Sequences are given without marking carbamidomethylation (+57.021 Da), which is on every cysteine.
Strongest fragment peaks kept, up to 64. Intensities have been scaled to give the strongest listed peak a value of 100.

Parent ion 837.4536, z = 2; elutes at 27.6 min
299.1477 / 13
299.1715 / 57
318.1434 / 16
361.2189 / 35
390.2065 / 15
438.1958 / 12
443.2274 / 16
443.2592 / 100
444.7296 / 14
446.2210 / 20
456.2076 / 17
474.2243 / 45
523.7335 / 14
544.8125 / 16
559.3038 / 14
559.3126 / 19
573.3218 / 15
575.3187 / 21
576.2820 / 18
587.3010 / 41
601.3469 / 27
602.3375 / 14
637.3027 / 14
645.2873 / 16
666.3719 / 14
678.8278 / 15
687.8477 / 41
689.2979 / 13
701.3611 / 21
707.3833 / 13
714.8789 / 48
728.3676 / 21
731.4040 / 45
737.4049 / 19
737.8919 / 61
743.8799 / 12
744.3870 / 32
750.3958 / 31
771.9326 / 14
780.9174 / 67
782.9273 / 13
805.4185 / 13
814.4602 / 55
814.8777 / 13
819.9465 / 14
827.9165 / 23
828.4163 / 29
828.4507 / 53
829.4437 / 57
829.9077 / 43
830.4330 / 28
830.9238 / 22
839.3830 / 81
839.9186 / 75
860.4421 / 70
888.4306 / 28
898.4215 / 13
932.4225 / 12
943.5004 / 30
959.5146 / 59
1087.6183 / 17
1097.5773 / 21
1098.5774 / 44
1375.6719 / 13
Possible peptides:
1. ISGSELKVEGVVDVSR (99%)
PTMs: none; Formula: C71H124N20O26; Precursor mass error: -4.1 ppm; Share of listed intensity explained: 34%; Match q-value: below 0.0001; Measured neutral mass: 1672.893 Da; Order not shown by the fragments: G3-E5, G10-V11, V12-D13, V14-S15
Peaks accounted for:
299.1477 / 13 [n/a]
299.1715 / 57 [n/a]
318.1434 / 16 [n/a]
361.2189 / 35 [y3]
390.2065 / 15 [n/a]
438.1958 / 12 [n/a]
443.2274 / 16 [n/a]
443.2592 / 100 [n/a]
444.7296 / 14 [n/a]
446.2210 / 20 [a5]
456.2076 / 17 [b5-H2O]
474.2243 / 45 [b5]
523.7335 / 14 [n/a]
544.8125 / 16 [n/a]
559.3038 / 14 [a6]
559.3126 / 19 [n/a]
573.3218 / 15 [n/a]
575.3187 / 21 [y5]
576.2820 / 18 [n/a]
587.3010 / 41 [b6]
601.3469 / 27 [n/a]
602.3375 / 14 [n/a]
637.3027 / 14 [n/a]
645.2873 / 16 [n/a]
666.3719 / 14 [n/a]
678.8278 / 15 [n/a]
687.8477 / 41 [n/a]
689.2979 / 13 [n/a]
701.3611 / 21 [n/a]
707.3833 / 13 [n/a]
714.8789 / 48 [n/a]
728.3676 / 21 [n/a]
731.4040 / 45 [y7]
737.4049 / 19 [y14++]
737.8919 / 61 [n/a]
743.8799 / 12 [n/a]
744.3870 / 32 [n/a]
750.3958 / 31 [b15++]
771.9326 / 14 [n/a]
780.9174 / 67 [y15++]
782.9273 / 13 [n/a]
805.4185 / 13 [n/a]
814.4602 / 55 [b8]
814.8777 / 13 [n/a]
819.9465 / 14 [n/a]
827.9165 / 23 [n/a]
828.4163 / 29 [n/a]
828.4507 / 53 [parent-H2O++]
829.4437 / 57 [n/a]
829.9077 / 43 [n/a]
830.4330 / 28 [n/a]
830.9238 / 22 [n/a]
839.3830 / 81 [n/a]
839.9186 / 75 [n/a]
860.4421 / 70 [y8]
888.4306 / 28 [n/a]
898.4215 / 13 [n/a]
932.4225 / 12 [n/a]
943.5004 / 30 [b9]
959.5146 / 59 [y9]
1087.6183 / 17 [y10]
1097.5773 / 21 [n/a]
1098.5774 / 44 [n/a]
1375.6719 / 13 [n/a]

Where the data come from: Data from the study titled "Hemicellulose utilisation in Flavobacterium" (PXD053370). The sample material stems from Flavobacterium sp. F52. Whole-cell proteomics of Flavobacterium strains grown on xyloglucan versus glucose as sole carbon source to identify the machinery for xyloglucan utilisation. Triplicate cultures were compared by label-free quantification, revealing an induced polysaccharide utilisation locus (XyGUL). Sample details: strain: DSM2064 (UW101); material: whole cells; medium: minimal A medium with xyloglucan. Proteolysis was carried out with trypsin. For these measurements the instrument was Orbitrap Fusion.